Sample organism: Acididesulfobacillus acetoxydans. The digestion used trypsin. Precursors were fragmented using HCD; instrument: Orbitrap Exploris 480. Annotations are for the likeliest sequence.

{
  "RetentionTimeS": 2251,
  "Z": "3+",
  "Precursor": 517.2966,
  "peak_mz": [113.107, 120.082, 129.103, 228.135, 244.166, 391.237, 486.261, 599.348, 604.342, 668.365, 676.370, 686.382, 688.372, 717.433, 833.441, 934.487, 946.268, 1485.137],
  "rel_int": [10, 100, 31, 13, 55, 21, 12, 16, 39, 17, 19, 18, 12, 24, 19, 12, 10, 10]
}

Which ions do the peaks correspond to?
120.082	imm F
129.103	y1-H2O+
228.135	int LN
244.166	y2+
391.237	y3+
486.261	b4+
599.348	b5+
604.342	y5+
668.365	b6-H2O+
686.382	b6+
717.433	y6+
833.441	b7+
934.487	y8-NH3+

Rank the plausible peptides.
KEEVLSFLNVFPK
ID confidence: 99%
Competing matches: nothing close

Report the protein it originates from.
PIN domain protein (DEACI_0696, A0A8S0XV71), residues 138 to 150.